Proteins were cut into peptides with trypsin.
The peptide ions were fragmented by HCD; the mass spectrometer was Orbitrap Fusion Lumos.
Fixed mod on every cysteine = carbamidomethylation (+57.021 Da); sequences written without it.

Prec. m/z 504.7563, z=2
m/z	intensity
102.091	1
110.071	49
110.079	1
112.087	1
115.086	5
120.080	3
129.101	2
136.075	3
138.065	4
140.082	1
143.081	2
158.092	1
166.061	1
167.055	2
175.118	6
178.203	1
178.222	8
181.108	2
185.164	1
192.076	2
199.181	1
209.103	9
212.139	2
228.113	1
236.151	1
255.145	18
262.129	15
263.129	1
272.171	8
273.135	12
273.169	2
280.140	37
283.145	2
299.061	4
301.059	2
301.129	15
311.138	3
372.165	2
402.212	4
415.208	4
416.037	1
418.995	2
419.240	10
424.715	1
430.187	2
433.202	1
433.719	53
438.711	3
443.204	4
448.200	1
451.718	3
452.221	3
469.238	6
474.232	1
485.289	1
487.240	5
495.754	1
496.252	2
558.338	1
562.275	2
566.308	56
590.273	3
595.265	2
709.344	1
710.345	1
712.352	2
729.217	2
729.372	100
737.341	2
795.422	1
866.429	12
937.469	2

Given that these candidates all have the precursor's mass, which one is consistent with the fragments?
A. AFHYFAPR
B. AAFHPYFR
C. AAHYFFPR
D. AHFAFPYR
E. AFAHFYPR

Selected: C, AAHYFFPR. Series b and y, matched ions: 5 for A, 6 for B, 14 for C, 4 for D and 5 for E.

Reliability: 0.99
Matched peaks: y5 729.372; y4 566.308; y6^2+ 433.719; imm H 110.071; b3 280.140; y2-NH3 255.145; b3-H2O 262.129; int. HY 301.129; y6 866.429; int. HY-CO 273.135; y3 419.240; int. AH 209.103; y2 272.171; y1 175.118; y7^2+ 469.238; a2 115.086; y3-NH3 402.212; b4 443.204; a4 415.208; b5 590.273; imm F 120.080; imm Y 136.075; int. YF 311.138; int. HYFF 595.265; y5-NH3 712.352; int. AHY 372.165; b6 737.341; a5 562.275; int. AH-CO 181.108; int. YF-CO 283.145; b2 143.081; y7 937.469; imm R-NH3 112.087; y1-NH3 158.092; a6 709.344; parent-H2O^2+ 495.754; int. HYF 448.200